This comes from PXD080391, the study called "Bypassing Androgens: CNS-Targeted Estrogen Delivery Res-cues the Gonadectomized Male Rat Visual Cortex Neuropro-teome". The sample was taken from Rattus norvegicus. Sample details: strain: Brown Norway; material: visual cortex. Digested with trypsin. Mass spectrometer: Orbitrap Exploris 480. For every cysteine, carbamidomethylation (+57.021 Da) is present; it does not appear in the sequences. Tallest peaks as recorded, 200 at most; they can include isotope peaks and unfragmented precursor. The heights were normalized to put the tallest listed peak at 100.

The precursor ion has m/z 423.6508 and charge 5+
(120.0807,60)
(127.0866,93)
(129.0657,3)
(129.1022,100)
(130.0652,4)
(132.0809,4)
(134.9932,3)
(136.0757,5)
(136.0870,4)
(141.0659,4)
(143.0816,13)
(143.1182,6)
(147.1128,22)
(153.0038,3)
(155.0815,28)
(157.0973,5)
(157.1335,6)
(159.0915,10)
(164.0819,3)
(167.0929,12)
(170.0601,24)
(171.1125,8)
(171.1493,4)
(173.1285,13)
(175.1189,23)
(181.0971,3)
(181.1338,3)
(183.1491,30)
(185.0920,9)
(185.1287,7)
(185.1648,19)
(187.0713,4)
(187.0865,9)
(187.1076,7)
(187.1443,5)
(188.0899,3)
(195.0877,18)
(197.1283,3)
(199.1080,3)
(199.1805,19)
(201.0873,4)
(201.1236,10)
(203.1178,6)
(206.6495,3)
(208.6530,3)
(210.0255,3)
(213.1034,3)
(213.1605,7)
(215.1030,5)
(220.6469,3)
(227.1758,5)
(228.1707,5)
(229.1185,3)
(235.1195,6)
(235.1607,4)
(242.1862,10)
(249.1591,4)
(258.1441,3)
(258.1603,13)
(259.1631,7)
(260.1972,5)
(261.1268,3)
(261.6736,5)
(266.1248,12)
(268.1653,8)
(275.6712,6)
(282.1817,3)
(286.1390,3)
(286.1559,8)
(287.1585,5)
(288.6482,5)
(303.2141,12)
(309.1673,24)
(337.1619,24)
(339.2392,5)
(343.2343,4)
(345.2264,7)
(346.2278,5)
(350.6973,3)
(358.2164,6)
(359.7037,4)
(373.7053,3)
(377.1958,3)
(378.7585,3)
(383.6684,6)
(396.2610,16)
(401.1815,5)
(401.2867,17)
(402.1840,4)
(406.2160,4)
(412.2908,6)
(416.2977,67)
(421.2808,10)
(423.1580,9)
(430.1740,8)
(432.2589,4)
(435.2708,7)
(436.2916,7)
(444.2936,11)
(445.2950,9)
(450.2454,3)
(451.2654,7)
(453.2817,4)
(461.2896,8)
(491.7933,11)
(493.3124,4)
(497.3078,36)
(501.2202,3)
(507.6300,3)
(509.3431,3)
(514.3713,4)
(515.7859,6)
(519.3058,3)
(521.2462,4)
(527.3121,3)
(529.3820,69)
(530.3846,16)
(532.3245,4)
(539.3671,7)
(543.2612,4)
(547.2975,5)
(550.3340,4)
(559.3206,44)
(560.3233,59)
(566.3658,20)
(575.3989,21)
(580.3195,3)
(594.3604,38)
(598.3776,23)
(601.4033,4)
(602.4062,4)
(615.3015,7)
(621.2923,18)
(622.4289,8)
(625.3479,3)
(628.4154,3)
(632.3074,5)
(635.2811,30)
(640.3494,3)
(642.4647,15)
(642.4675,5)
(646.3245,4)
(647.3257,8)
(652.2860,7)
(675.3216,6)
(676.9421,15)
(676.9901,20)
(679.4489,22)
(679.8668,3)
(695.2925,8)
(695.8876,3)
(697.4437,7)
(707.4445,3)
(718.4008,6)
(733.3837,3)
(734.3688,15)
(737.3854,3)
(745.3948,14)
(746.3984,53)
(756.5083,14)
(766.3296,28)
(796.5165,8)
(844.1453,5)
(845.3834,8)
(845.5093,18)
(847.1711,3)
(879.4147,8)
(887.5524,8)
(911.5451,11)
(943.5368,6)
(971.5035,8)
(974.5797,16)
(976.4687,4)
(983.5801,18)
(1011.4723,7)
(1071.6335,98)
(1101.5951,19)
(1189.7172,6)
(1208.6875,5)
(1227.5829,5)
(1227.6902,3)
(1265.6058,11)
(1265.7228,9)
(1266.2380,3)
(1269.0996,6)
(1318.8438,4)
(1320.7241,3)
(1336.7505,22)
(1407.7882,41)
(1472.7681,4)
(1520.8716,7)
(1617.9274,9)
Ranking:
1) GPLKTPIAAGHPSMNLLLRK	secure, 99%
Calculated monoisotopic mass: 2113.2194 Da
Matched intensity: 40%
Cleavages seen: 18 of 19
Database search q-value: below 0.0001
Organism: Rattus norvegicus
Stretches of unproven order: G1-P2
Peak labels: {"127.0866": "a(2)", "129.1022": "y(1)-H2O", "147.1128": "y(1)", "155.0815": "b(2)", "208.6530": "y(3)++", "249.1591": "b(5)++", "266.1248": "int(AGH)", "268.1653": "b(3)", "282.1817": "int(PIA)", "303.2141": "y(2)", "337.1619": "int(AAGH)", "339.2392": "int(PLK)", "343.2343": "int(LKT)", "378.7585": "y(6)++", "396.2610": "b(4)", "416.2977": "y(3)", "430.1740": "int(PSMN)", "497.3078": "b(5)", "507.6300": "y(14)+++", "527.3121": "y(9)-H2O++", "529.3820": "y(4)", "530.3846": "y(4) isotope", "543.2612": "int(PSMNL)", "547.2975": "int(PIAAGH)", "566.3658": "a(6)", "594.3604": "b(6)", "642.4647": "y(5)", "679.4489": "a(7)", "679.8668": "b(14)++", "695.8876": "y(13)-NH3++", "707.4445": "b(7)", "756.5083": "y(6)", "887.5524": "y(7)", "974.5797": "y(8)", "1071.6335": "y(9)", "1208.6875": "y(10)", "1227.6902": "b(13)", "1265.7228": "y(11)", "1336.7505": "y(12)", "1407.7882": "y(13)", "1472.7681": "b(15)", "1520.8716": "y(14)", "1617.9274": "y(15)"}